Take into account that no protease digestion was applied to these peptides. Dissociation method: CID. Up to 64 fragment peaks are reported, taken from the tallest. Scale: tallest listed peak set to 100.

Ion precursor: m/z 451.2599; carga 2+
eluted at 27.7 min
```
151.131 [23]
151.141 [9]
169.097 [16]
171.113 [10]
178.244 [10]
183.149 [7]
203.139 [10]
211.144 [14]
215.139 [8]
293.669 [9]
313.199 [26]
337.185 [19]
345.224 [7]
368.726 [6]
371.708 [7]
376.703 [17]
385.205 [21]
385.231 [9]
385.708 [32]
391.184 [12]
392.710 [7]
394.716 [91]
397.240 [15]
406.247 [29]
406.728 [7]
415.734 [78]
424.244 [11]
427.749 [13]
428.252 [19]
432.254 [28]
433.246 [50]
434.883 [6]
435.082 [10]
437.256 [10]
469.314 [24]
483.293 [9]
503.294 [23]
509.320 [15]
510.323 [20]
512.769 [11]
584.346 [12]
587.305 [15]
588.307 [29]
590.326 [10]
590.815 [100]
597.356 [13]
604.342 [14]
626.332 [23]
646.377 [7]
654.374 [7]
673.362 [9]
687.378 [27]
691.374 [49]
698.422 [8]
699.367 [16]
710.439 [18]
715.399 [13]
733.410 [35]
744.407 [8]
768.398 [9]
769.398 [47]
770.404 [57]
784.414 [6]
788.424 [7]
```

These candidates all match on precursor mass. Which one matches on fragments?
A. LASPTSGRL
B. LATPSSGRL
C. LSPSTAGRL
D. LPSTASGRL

Candidate D. Compare the matched b and y ions: 6 for A, 6 for B, 7 for C and 10 for D.

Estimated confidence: almost certain, 99%
Peaks accounted for:
- y8++, 394.716
- b8, 770.404
- y7, 691.374
- b8++, 385.708
- y4, 432.254
- y5, 503.294
- y7-H2O++, 337.185
- b8-H2O++, 376.703
- y6, 604.342
- b2, 211.144
- y6-H2O++, 293.669
- y7-H2O, 673.362
- y8, 788.424
- a2, 183.149
- y3, 345.224
Apparently also in the isolation window: APSKVTDAL (2+, m/z 451.25): b2 169.097, y2 203.139, b5 483.293, y6 646.377, b7 699.367, y7 733.410